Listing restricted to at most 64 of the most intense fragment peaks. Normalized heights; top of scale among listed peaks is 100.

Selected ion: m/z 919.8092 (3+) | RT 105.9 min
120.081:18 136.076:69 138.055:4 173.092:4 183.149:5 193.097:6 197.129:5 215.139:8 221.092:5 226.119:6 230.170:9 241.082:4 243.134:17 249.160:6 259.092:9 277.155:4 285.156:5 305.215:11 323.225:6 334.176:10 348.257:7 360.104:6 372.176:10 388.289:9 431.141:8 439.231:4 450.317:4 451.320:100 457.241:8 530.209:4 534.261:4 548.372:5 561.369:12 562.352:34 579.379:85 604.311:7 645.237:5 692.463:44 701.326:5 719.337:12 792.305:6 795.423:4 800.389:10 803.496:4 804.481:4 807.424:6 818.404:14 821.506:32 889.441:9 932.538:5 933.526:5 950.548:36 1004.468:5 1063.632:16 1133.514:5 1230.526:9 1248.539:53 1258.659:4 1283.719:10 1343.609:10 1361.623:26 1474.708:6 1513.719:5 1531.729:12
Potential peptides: {"VGQTAFDVADEDILGYLEELQK(tmtpro)": "99%"}
Modifications: a TMTpro tag on K22
Calculated mass: 2756.4081 Da
Precursor error: -0.8 ppm
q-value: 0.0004
From protein: Protein phosphatase 1 regulatory subunit 12A (Ppp1r12a, Q10728)
Taxon: Rattus norvegicus
Residues the ladder does not order: V1-Q3, T4-A5
Peak identities: 451.320 is y1 | 579.379 is y2 | 692.463 is y3 | 821.506 is y4 | 950.548 is y5 | 1063.632 is y6 | 1283.719 is y8 | 285.156 is b3 | 457.241 is b5 | 604.311 is b6 | 719.337 is b7 | 818.404 is b8 | 889.441 is b9 | 1004.468 is b10 | 1133.514 is b11 | 1248.539 is b12 | 1361.623 is b13 | 1474.708 is b14 | 1531.729 is b15 | 561.369 is y2-H2O | 562.352 is y2-NH3 | 803.496 is y4-H2O | 804.481 is y4-NH3 | 932.538 is y5-H2O | 933.526 is y5-NH3 | 439.231 is b5-H2O | 701.326 is b7-H2O | 800.389 is b8-H2O | 1230.526 is b12-H2O | 1343.609 is b13-H2O | 1513.719 is b15-H2O | 173.092 is TA internal | 193.097 is GY-CO internal | 215.139 is LE-CO internal | 221.092 is GY internal | 241.082 is EE-H2O internal | 243.134 is LE internal | 249.160 is YL-CO internal | 259.092 is EE internal | 277.155 is YL internal | 334.176 is LGY internal | 360.104 is DED internal | 372.176 is LEE internal | 431.141 is ADED internal | 120.081 is imm. F | 136.076 is imm. Y | 305.215 is whole tag

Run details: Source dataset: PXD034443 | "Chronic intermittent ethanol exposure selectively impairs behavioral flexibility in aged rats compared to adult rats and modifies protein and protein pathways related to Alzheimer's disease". Sample species: Rattus norvegicus. The sample: material: hippocampus; time: young adult (8 weeks old at start); tmt mix: ethanol gavage and water gavage rats; fraction: 15. Cleaved with trypsin. The spectra were recorded on Q Exactive HF.